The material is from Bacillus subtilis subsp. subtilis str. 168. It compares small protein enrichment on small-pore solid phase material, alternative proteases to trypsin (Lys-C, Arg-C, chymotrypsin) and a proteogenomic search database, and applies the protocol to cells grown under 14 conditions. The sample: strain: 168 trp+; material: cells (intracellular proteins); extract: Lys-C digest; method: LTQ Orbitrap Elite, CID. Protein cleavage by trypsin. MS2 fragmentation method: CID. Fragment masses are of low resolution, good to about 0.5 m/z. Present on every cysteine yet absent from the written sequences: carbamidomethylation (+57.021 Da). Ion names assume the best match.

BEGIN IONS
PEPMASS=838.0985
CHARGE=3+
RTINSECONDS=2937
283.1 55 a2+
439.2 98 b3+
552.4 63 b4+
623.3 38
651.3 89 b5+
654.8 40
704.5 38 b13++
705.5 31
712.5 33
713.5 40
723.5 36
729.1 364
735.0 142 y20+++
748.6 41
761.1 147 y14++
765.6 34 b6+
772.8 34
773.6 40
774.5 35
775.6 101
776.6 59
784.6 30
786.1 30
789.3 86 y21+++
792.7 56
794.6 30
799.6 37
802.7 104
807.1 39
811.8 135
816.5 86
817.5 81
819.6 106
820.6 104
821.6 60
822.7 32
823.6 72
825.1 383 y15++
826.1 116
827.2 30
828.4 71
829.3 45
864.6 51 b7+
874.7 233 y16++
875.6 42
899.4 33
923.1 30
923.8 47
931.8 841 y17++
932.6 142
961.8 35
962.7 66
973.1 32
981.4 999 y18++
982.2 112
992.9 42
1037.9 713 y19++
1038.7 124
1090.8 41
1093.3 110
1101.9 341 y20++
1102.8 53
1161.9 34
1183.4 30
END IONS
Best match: FYQIVNVQSDAAAVQEFDRLAK
Conf.: 90%
Molecular formula: C113H174N30O35
Calculated mass: 2511.2758 Da
Matched intensity: 58%
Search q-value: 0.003
Protein match: Small ribosomal subunit protein bS6 (rpsF, P21468)
Cleavage: one end was not made by the enzyme